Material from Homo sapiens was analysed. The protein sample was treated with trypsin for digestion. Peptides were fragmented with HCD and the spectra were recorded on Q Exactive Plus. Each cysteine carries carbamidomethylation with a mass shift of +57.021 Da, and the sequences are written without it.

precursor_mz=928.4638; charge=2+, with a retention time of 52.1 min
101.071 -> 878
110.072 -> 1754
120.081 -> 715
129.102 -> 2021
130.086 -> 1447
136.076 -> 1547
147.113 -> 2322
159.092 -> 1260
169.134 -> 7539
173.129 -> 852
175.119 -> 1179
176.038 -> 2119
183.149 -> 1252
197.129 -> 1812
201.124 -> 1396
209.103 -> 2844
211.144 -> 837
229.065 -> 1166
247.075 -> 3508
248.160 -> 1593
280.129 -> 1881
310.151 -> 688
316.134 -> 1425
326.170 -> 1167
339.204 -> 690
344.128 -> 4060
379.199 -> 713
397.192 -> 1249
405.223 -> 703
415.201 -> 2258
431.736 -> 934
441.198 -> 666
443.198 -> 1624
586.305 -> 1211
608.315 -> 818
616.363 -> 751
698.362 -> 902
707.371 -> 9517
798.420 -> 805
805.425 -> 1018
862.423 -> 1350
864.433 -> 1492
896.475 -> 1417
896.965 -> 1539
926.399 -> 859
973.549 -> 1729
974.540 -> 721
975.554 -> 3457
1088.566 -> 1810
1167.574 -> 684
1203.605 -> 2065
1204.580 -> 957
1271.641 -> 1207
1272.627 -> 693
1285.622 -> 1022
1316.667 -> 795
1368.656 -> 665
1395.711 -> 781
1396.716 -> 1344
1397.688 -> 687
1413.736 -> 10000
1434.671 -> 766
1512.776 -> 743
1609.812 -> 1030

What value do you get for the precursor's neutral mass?
1854.913 Da, i.e. (m/z − 1.00728) × 2.

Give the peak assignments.
147.11 = y1; 248.16 = y2; 616.36 = y6; 973.55 = y9; 1088.57 = y10; 1203.61 = y11; 1316.67 = y12; 1413.74 = y13; 707.37 = y13++; 1512.78 = y14; 805.43 = y15++; 176.04 = b1; 247.08 = b2; 344.13 = b3; 443.20 = b4; 129.10 = y1-H2O; 130.09 = y1-NH3; 1395.71 = y13-H2O; 1396.72 = y13-NH3; 698.36 = y13-H2O++; 229.07 = b2-H2O; 280.13 = b3-CH4SO; 379.20 = b4-CH4SO; 316.13 = a3; 415.20 = a4; 169.13 = internal-PV-CO; 173.13 = internal-SL-CO; 183.15 = internal-PL-CO; 197.13 = internal-PV; 201.12 = internal-SL; 211.14 = internal-PL; 326.17 = internal-PLD; 441.20 = internal-PLDD

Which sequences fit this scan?
* (fo)-M(ox)APVPLDDSNRPASLTK (prob. 0.90)

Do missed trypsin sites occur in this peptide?
Missed cleavages: none.

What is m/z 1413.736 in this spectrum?
mz=1413.736; ion=y13; description=the last 13 residues (PLDDSNRPASLTK), charge 1+

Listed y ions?
y1, y2, y6, y9, y10, y11, y12, y13, y14 and y15.

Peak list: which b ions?
b1, b2, b3 and b4.